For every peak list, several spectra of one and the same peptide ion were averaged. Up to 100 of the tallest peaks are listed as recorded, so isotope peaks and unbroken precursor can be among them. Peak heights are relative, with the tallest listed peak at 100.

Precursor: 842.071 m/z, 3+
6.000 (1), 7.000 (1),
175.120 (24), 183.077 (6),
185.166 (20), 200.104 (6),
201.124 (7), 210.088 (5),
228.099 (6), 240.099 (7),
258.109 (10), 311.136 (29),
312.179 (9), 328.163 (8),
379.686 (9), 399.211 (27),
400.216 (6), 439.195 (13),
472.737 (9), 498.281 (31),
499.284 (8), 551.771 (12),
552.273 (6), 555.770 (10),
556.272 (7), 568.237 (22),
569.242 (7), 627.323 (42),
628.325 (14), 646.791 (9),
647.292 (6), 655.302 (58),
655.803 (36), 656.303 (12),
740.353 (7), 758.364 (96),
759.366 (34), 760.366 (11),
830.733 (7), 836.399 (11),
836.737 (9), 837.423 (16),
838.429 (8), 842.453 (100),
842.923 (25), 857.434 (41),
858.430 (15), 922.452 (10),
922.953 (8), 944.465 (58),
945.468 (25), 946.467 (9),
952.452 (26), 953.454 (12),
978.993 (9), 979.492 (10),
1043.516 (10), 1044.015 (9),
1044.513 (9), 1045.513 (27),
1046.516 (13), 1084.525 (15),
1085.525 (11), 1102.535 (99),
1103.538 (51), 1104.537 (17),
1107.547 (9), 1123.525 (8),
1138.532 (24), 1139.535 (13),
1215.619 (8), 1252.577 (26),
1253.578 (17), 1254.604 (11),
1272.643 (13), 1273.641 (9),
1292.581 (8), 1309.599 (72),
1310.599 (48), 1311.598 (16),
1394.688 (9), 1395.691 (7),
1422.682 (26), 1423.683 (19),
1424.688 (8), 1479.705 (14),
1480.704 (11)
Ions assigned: 175.12 y1; 312.18 y2; 399.21 y3; 498.28 y4; 627.32 y5; 758.36 y6; 379.69 y6++; 857.43 y7; 944.47 y8; 472.74 y8++; 1045.51 y9; 1102.54 y10; 551.77 y10++; 1215.62 y11; 1272.64 y12; 922.45 y16++; 978.99 y17++; 1043.52 y18++; 1107.55 y19++; 183.08 b2; 311.14 b3; 439.20 b4; 568.24 b5; 837.42 b7; 952.45 b8; 1138.53 b9; 1252.58 b10; 1309.60 b11; 655.30 b11++; 1422.68 b12; 1479.71 b13; 740.35 b13++; 1084.53 y10-H2O; 1292.58 b11-NH3; 646.79 b11-NH3++; 1394.69 a12; 836.40 precursor-NH3+++; 200.10 internal-AQ; 240.10 internal-QE-H2O; 258.11 internal-QE; 328.16 internal-AQQ; 400.22 y3 isotope; 499.28 y4 isotope; 552.27 y10++ isotope; 569.24 b5 isotope; 628.33 y5 isotope; 647.29 b11-NH3++ isotope; 655.80 b11++ isotope; 656.30 b11++ 2nd isotope; 759.37 y6 isotope; 760.37 y6 2nd isotope; 836.74 precursor-NH3+++ isotope; 838.43 b7 isotope; 858.43 y7 isotope; 922.95 y16++ isotope; 945.47 y8 isotope; 946.47 y8 2nd isotope; 953.45 b8 isotope; 979.49 y17++ isotope; 1044.02 y18++ isotope; 1044.51 y18++ 2nd isotope; 1046.52 y9 isotope; 1085.53 y10-H2O isotope; 1103.54 y10 isotope; 1104.54 y10 2nd isotope; 1139.54 b9 isotope; 1253.58 b10 isotope; 1273.64 y12 isotope; 1310.60 b11 isotope; 1311.60 b11 2nd isotope; 1395.69 a12 isotope; 1423.68 b12 isotope; 1424.69 b12 2nd isotope; 1480.70 b13 isotope
Suggested sequence: Q[-17.0265]AQQELRDWNGLGTSVMEVSHR
Conf.: 99%
PTMs: cyclisation to pyroglutamate on Q1; Share of listed intensity explained: 88%; Backbone bonds with an ion: 20 of 21; Source protein: Phosphoserine aminotransferase (serC, P23721); Protein positions: 21-42; Protein's organism: Escherichia coli

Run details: The origin of the sample is Escherichia coli. Fragmented by HCD.